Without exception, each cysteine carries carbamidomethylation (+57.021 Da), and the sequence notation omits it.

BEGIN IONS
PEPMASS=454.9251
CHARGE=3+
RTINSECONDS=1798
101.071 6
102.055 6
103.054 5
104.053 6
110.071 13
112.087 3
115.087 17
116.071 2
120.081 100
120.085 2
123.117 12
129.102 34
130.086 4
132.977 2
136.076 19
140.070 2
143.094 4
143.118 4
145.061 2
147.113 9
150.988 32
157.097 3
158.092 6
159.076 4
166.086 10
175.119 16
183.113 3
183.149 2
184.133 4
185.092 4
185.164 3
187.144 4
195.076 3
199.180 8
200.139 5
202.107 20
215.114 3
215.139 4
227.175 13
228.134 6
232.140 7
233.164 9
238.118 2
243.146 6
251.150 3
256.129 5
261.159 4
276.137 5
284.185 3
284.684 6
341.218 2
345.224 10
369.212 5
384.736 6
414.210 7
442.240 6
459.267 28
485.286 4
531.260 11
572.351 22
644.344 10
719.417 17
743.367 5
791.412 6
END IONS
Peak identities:
175.12 y(1)
232.14 y(2)
345.22 y(3)
459.27 y(4)
572.35 y(5)
719.42 y(6)
276.14 b(2)
531.26 b(5)
644.34 b(6)
791.41 b(7)
158.09 y(1)-17
215.11 y(2)-17
442.24 y(4)-17
157.10 internal PS-28
159.08 internal SA
185.09 internal PS
200.14 internal LN-28
228.13 internal LN
233.16 internal IF-28
238.12 internal PSA-18
256.13 internal PSA
261.16 internal IF
341.22 internal LNL
369.21 internal PSAI
104.05 immonium M
112.09 immonium R-17
120.08 immonium F
Proposed sequence: M(+15.99)KPSAIFLNLGR
Estimated probability: 99%
Molecular formula: C61H103N17O16S
Mass error: +3.3 ppm
Backbone bonds with an ion: 8 of 11
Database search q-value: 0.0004
Taxon: Roseburia intestinalis
Observed mass: 1361.753 Da
Residues whose order the peaks leave open: M1-K2, P3-A5

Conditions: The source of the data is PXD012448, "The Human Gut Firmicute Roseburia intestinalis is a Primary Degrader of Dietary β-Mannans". Sampled organism(s): Roseburia intestinalis L1-82. Experimental condition: strain: L1-82; genome: PRJNA30005; medium: YCFA with 0.5% glucose; time: mid-exponential phase. Digestion was done with trypsin. The fragmentation method was HCD, and the measurements were made on Q Exactive.